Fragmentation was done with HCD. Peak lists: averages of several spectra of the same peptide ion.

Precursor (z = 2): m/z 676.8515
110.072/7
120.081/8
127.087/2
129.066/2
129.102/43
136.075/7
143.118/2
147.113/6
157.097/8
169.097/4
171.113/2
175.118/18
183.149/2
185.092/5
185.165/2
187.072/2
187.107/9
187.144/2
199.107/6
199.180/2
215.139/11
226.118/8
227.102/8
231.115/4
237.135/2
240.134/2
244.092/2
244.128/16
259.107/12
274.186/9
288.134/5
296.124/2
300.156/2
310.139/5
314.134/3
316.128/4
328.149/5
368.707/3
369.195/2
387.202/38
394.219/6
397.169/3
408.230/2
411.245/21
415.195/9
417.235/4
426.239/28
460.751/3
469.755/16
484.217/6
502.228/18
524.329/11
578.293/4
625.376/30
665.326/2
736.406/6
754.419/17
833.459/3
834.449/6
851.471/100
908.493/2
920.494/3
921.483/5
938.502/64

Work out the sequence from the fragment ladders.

The 2+ precursor ion, m/z 676.8515, has neutral mass 1351.688 Da.

y ladder as read from the C-terminus, with water plus a proton (19.018) as the base:
y1 175.118: +156.100 = R
y2 274.186: +99.068 = V
y3 411.245: +137.059 = H
y4 524.329: +113.084 = L/I
y5 625.376: +101.047 = T
y6 754.419: +129.043 = E
y7 851.471: +97.052 = P
y8 938.502: +87.031 = S
Last y ion to whole peptide (MH+): 414.19 = a gap, left open

b ladder, starting at 1.007 for a proton, read from the N-terminus:
b2 259.107: +258.100 = possibly E + E
b3 316.128: +57.021 = G
b4 415.195: +99.067 = V
b5 502.228: +87.033 = S

Putting the steps together: {258.100}GVSPETLHVR. This is not a full sequence. I and L are not distinguished.

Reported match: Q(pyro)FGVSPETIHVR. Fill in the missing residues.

258.100 = Q(pyro)F (calculated 258.100)
Total: 1351.688 Da calculated, 1351.688 Da from the precursor.

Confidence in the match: near certain
Ions assigned: 851.471 y(7) | 938.502 y(8) | 129.102 internal GV-CO | 387.202 a(4) | 625.376 y(5) | 426.239 y(7)++ | 411.245 y(3) | 502.228 b(5) | 175.118 y(1) | 754.419 y(6) | 244.128 internal GVS | 469.755 y(8)++ | 259.107 b(2) | 524.329 y(4) | 215.139 internal TI | 415.195 b(4) | 274.186 y(2) | 187.107 internal VS | 120.081 imm. F | 226.118 internal GVS-H2O | 227.102 internal PE | 157.097 internal GV | 110.072 imm. H | 484.217 b(5)-H2O | 199.107 internal PE-CO | 834.449 y(7)-NH3 | 394.219 y(3)-NH3 | 736.406 y(6)-H2O | 185.092 internal SP | 310.139 internal PET-H2O | 328.149 internal PET | 921.483 y(8)-NH3 | 288.134 a(3) | 316.128 b(3) | 169.097 internal VS-H2O | 231.115 a(2) | 417.235 y(7)-H2O++ | 578.293 internal PETIH | 920.494 y(8)-H2O | 368.707 y(6)-H2O++ | 314.134 internal SPE | 833.459 y(7)-H2O | 460.751 y(8)-H2O++ | 237.135 internal HV | 369.195 y(6)-NH3++ | 187.144 internal TI-CO | 296.124 internal SPE-H2O